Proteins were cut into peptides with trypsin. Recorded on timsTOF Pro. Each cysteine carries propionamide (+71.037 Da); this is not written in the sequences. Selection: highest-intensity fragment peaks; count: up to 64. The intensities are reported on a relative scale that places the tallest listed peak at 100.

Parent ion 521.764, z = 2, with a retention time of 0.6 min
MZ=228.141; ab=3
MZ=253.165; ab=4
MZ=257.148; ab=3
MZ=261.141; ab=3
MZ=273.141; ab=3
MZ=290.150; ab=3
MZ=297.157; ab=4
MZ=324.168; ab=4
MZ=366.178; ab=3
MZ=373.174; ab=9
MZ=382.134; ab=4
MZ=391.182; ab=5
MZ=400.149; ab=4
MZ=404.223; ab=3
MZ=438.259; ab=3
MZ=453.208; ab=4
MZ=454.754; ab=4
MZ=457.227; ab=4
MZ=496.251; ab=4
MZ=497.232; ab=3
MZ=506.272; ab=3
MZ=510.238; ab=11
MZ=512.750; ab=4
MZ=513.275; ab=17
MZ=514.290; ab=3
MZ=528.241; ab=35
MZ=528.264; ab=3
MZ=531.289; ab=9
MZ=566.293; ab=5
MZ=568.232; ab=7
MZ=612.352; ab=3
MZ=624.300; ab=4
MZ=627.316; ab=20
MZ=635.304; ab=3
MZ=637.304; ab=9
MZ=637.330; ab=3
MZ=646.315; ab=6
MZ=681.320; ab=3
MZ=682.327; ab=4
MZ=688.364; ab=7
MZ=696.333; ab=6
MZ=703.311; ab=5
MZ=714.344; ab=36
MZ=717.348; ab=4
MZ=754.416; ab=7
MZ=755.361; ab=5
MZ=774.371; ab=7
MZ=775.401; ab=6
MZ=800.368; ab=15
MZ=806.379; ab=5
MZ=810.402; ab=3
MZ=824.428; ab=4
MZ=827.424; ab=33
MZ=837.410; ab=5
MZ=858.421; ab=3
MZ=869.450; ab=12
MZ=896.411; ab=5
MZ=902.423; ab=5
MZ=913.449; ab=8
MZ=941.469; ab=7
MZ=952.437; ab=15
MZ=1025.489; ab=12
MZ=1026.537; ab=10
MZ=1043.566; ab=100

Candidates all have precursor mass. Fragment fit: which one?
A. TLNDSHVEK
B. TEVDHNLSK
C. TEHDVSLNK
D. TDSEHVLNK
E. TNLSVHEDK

It's E: TNLSVHEDK.

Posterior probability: 99%
Assignments: int(SVH) = 324.17 | int(VHE) = 366.18 | y3-H2O = 373.17 | int(HED) = 382.13 | y3 = 391.18 | int(SVHE) = 453.21 | y4 = 528.24 | y5 = 627.32 | y6-H2O = 696.33 | y6 = 714.34 | y7-NH3 = 810.40 | y7 = 827.42 | b8 = 896.41 | y8 = 941.47